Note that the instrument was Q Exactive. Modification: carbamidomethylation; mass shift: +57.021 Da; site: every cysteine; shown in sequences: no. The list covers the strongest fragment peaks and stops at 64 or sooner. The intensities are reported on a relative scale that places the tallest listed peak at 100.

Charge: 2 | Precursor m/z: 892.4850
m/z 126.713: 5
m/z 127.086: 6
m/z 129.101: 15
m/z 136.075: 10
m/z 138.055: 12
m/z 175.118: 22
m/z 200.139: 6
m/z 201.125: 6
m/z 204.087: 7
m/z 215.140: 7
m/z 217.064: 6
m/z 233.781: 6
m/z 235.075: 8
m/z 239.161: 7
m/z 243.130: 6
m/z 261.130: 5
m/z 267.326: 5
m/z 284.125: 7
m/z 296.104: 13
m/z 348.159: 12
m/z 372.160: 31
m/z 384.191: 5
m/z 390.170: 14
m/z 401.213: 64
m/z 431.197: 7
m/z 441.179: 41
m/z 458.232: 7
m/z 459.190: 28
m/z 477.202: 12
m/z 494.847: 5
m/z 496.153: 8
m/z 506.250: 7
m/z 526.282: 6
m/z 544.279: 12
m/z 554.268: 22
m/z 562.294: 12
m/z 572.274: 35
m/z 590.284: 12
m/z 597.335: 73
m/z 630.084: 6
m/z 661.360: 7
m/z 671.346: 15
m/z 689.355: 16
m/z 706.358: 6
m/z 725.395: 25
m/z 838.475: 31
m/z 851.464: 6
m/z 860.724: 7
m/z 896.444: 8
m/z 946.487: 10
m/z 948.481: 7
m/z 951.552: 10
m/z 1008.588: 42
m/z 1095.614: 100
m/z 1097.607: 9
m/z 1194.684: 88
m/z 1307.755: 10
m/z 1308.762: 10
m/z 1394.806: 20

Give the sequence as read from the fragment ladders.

Precursor: m/z 892.4850; charge: 2+; neutral mass: 1782.955 Da.

y-ion series, C-terminus onward, starting at 19.018 (water plus a proton):
y1 175.118: +156.100 = R
y3 401.213: +226.095 = possibly E + P (order not shown)
y5 597.335: +196.122 = possibly P + V (order not shown)
y6 725.395: +128.060 = Q
y7 838.475: +113.080 = L/I
y8 951.552: +113.077 = L/I
y9 1008.588: +57.036 = G
y10 1095.614: +87.026 = S
y11 1194.684: +99.070 = V
y12 1307.755: +113.071 = L/I
y13 1394.806: +87.051 = S
Between the last y ion and the whole peptide (MH+): 389.16 = residues left unassigned

b series | from N-terminus | start H+ (1.007):
b2 243.130: +242.123 = possibly E + L/I, or K + N (order not shown)
b3 390.170: +147.040 = M(+15.99)
b4 477.202: +87.032 = S
b5 590.284: +113.082 = L/I
b6 689.355: +99.071 = V
b? 946.487: +257.132 = possibly A + W, or E + K, or R + T (order not shown)

These steps get as far as [242.123]M(ox)SLVSGLLQ[196.122][226.095]R, leaving the gaps open. L stands for leucine or isoleucine, which have the same mass.

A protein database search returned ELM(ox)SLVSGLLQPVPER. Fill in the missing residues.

- EL: calculated 242.127, observed 242.123
- PV: calculated 196.121, observed 196.122
- PE: calculated 226.095, observed 226.095
Calculated mass 1782.955 Da; observed 1782.955 Da.

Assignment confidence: very strong
Peak assignments:
y10 1095.614
y11 1194.684
y5 597.335
y3 401.213
y9 1008.588
b5-H2O 572.274
y7 838.475
b3-H2O 372.160
b4-H2O 459.190
y6 725.395
y1 175.118
y13 1394.806
b6 689.355
b6-H2O 671.346
b3 390.170
b4 477.202
LM(ox)S internal 348.159
a5 562.294
b5 590.284
y12 M+1 1308.762
b9 946.487
y8 951.552
y12 1307.755
M(ox)S internal 235.075
a6 661.360
a2 215.140
SL internal 201.125
M(ox)S-H2O internal 217.064
b5-CH4SO 526.282
b2 243.130
y3-NH3 384.191
LM(ox) internal 261.130